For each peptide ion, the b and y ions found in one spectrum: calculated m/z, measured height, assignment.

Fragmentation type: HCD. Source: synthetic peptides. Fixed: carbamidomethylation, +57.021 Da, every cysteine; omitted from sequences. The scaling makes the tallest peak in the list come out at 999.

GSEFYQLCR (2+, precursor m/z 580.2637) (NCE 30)
1015.4666 | 111 y(7)
886.4240 | 641 y(6)
739.3556 | 999 y(5)
584.2351 | 18 b(5)
576.2922 | 622 y(4)
448.2337 | 351 y(3)
443.7156 | 23 y(6)^2+
421.1718 | 50 b(4)
370.1814 | 31 y(5)^2+
335.1496 | 215 y(2)
288.6497 | 7 y(4)^2+
274.1034 | 165 b(3)
175.1190 | 116 y(1)
145.0608 | 104 b(2)

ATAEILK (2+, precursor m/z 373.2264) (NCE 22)
674.4083 | 309 y(6)
599.3399 | 6 b(6)
573.3607 | 999 y(5)
502.3235 | 130 y(4)
486.2558 | 20 b(5)
373.2809 | 57 y(3)
373.1718 | 18 b(4)
337.7078 | 118 y(6)^2+
287.1840 | 21 y(5)^2+
260.1969 | 84 y(2)
244.1292 | 9 b(3)
173.0921 | 318 b(2)
147.1128 | 91 y(1)

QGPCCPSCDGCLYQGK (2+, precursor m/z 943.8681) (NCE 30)
1444.5654 | 77 y(12)
1284.5348 | 999 y(11)
1187.4819 | 83 y(10)
1100.4500 | 72 y(9)
940.4193 | 71 y(8)
879.8387 | 50 y(15)^2+
851.3281 | 413 y(14)^2+
825.3923 | 196 y(7)
608.3402 | 50 y(5)
603.2014 | 63 b(5)
495.2562 | 262 y(4)
443.1707 | 315 b(4)
332.1928 | 223 y(3)
283.1401 | 261 b(3)
204.1343 | 350 y(2)
147.1128 | 51 y(1)

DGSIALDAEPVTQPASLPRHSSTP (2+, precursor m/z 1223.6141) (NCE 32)
1574.8285 | 290 y(15)
1477.7758 | 26 y(14)
1378.7074 | 163 y(13)
1277.6597 | 122 y(12)
1166.1006 | 75 y(23)^2+
1149.6011 | 999 y(11)
1072.0426 | 22 b(21)^2+
1068.5208 | 34 b(11)
1052.5483 | 91 y(10)
1037.5319 | 48 y(20)^2+
1002.0132 | 26 y(19)^2+
981.5112 | 180 y(9)
945.4713 | 46 y(18)^2+
894.4792 | 156 y(8)
887.9578 | 62 y(17)^2+
872.3996 | 239 b(9)
852.4392 | 43 y(16)^2+
787.9179 | 209 y(15)^2+
781.3951 | 645 y(7)
743.3570 | 197 b(8)
689.8573 | 43 y(13)^2+
684.3423 | 69 y(6)
672.3199 | 214 b(7)
639.3335 | 23 y(12)^2+
557.2930 | 205 b(6)
528.2413 | 95 y(5)
444.2089 | 657 b(5)
373.1718 | 243 b(4)
260.0877 | 411 b(3)
173.0557 | 22 b(2)
116.0706 | 11 y(1)